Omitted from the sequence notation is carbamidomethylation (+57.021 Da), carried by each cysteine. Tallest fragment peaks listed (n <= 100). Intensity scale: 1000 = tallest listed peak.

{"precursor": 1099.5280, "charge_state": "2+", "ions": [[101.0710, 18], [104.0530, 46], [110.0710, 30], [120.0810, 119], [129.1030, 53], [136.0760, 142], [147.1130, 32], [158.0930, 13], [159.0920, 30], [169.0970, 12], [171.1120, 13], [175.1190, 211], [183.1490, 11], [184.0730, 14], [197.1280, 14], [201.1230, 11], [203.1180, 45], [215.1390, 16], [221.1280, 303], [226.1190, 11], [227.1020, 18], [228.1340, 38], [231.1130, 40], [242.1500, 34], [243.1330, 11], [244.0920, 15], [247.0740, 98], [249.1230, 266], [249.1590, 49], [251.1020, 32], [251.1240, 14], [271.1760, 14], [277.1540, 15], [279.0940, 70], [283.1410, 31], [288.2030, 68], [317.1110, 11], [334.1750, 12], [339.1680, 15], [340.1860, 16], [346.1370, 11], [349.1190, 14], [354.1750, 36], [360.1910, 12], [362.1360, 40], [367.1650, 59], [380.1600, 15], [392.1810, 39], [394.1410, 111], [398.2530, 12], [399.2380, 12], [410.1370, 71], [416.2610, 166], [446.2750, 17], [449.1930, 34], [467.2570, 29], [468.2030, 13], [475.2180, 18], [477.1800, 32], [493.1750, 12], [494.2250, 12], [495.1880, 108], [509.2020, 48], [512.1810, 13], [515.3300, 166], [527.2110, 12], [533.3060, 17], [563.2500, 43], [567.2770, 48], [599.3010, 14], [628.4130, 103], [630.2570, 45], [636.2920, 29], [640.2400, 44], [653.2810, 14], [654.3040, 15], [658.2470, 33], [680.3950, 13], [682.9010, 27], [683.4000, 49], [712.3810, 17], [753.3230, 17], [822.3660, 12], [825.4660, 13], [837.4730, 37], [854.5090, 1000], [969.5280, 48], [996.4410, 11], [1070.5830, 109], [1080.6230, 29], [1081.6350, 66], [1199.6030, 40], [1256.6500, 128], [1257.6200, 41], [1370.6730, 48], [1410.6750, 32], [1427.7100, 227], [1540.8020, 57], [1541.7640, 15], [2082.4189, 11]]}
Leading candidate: TFMDYLGNGETDPEIVQLR (very strong, 99%)
Precursor error: +2.4 ppm; Bonds covered: 15 of 18; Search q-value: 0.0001; Protein: Putative serine hydroxymethyltransferase, mitochondrial (cbs-2, Q7S5N8); Location: 510-528; Organism: Neurospora crassa; Precursor neutral mass: 2197.041 Da
Ion assignments:
y1: 175.1190
y2: 288.2030
y3: 416.2610
y4: 515.3300
y5: 628.4130
y7: 854.5090
y8: 969.5280
y9: 1070.5830
y11: 1256.6500
y12: 1370.6730
y13: 1427.7100
y14: 1540.8020
b2: 249.1230
b3: 380.1600
b4: 495.1880
b5: 658.2470
y1-NH3: 158.0930
y2-NH3: 271.1760
y3-H2O: 398.2530
y3-NH3: 399.2380
y7-NH3: 837.4730
y13-NH3: 1410.6750
b2-H2O: 231.1130
b4-H2O: 477.1800
b5-H2O: 640.2400
b6-H2O: 753.3230
a2: 221.1280
a5: 630.2570
LG internal: 171.1120
EI-CO internal: 215.1390
PE internal: 227.1020
VQ internal: 228.1340
QL internal: 242.1500
EI internal: 243.1330
MD internal: 247.0740
YL-CO internal: 249.1590
YL internal: 277.1540
YLG internal: 334.1750
PEI internal: 340.1860
DYL internal: 392.1810
FMD internal: 394.1410
MDY internal: 410.1370
PEIVQL internal: 680.3950
immonium Q: 101.0710
immonium M: 104.0530
immonium F: 120.0810
immonium Y: 136.0760

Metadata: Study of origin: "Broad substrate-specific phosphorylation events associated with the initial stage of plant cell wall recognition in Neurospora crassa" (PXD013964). The sample material stems from Neurospora crassa. Sample conditions: strain: FGSC 2489; genotype: wild type; medium: Vogel's salts, pre-grown on 2% sucrose; treatment: glucomannodextrins; dose: 2 mM; time: 2 minute. The sample was digested using trypsin. The instrument was Q Exactive.